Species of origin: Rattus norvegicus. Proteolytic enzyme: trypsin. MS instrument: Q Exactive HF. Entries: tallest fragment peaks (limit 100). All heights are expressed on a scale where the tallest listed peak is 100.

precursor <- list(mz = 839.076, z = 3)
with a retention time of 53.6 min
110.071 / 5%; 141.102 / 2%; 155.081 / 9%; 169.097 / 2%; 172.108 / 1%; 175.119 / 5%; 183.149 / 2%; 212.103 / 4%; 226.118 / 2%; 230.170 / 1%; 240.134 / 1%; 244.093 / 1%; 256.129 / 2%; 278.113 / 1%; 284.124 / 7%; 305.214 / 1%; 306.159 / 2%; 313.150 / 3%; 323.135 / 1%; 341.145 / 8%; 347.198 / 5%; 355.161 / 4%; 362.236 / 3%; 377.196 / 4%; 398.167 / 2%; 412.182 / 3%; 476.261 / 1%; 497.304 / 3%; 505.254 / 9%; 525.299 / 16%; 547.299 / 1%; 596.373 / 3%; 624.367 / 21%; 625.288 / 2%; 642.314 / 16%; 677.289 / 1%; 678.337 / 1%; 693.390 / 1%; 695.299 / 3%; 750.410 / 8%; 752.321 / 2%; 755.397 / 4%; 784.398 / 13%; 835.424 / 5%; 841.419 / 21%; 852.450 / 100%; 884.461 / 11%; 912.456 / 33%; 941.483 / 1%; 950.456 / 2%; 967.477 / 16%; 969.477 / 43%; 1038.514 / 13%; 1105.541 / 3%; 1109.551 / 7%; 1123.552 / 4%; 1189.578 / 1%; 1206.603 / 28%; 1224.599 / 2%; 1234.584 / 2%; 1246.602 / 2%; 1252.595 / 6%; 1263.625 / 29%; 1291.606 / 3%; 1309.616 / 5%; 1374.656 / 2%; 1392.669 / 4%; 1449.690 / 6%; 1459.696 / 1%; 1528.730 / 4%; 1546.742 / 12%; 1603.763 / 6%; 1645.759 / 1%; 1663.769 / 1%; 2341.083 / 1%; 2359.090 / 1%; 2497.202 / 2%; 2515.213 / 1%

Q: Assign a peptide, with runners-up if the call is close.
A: (+304.21)-GYVC(+57.02)GAGPGEGPAADPLHQAMR 99%

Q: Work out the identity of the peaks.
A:
mz,ion
175.119,y1
306.159,y2
377.196,y3
505.254,y4
642.314,y5
755.397,y6
852.450,y7
967.477,y8
1038.514,y9
1109.551,y10
1206.603,y11
1263.625,y12
1392.669,y13
1449.690,y14
1546.742,y15
1603.763,y16
362.236,b1
525.299,b2
624.367,b3
784.398,b4
841.419,b5
912.456,b6
969.477,b7
1123.552,b9
1252.595,b10
1309.616,b11
1663.769,b15
1105.541,b20^2
2341.083,b21
625.288,y5-NH3
313.150,y5-NH3^2
835.424,y7-NH3
950.456,y8-NH3
1189.578,y11-NH3
1246.602,y12-NH3
1374.656,y13-H2O
1528.730,y15-H2O
1234.584,b10-H2O
1291.606,b11-H2O
1459.696,b13-H2O
1645.759,b15-H2O
497.304,a2
596.373,a3
884.461,a6
941.483,a7
1224.599,a10
2515.213,p
141.102,PA-CO internal
155.081,GP internal
169.097,PA internal
212.103,GPG internal
226.118,AGP internal
240.134,PAA internal
244.093,GEG internal
284.124,PGE internal
341.145,GPGE internal
355.161,EGPA internal
476.261,PLHQ internal
547.299,PLHQA internal
678.337,PLHQAM internal
110.071,imm(H)
305.214,intact tag

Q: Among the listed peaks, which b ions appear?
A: b1, b2, b3, b4, b5, b6, b7, b9, b10, b11, b15, b20 and b21.

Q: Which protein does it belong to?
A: Bcl2-like 2 (Bcl2l2, A0ABK0KYJ0), residues 52 to 73.